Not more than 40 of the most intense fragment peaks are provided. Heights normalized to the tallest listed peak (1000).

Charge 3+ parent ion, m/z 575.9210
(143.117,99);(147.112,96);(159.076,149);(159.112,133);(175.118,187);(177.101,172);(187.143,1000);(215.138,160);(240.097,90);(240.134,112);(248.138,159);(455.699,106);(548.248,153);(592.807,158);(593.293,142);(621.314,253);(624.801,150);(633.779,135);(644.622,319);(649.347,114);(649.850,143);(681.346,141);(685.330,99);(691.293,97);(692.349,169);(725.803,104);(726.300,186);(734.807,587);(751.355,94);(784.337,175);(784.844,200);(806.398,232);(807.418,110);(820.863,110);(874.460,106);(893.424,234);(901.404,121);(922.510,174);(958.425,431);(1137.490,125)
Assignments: 175.118 -> y1 +R | 685.330 -> y5 | 901.404 -> y7 +SE | 958.425 -> y8 +G | 548.248 -> y9++ +H | 633.779 -> y11++ +NG | 691.293 -> y12++ +D | 734.807 -> y13++ +S | 784.337 -> y14++ +V | 159.076 -> b2 +AS | 725.803 -> y13-H2O++ | 726.300 -> y13-NH3++ | 240.134 -> b3-H2O | 784.844 -> y14++ iso1
Match: ASVSDNGHGSEFSFER
Estimated probability: 99%
Mods: none; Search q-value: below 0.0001; Stretches of unproven order: A1-S2, N6-G7, S10-E11, F12-E15
Probable second peptide in the scan: TIASPGHGIMAMDESNATC[+57.0215]GKR (4+, m/z 576.77): 215.138 -> b2 | 621.314 -> y5 | 692.349 -> y6 | 806.398 -> y7 | 893.424 -> y8 | 1137.490 -> y10

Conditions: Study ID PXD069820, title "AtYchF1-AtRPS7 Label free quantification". Sampled organism(s): Arabidopsis thaliana. Sample details: material: whole seedlings; time: 11 days old. Protein cleavage by trypsin. Instrument = Orbitrap Fusion Lumos; fragmentation = HCD.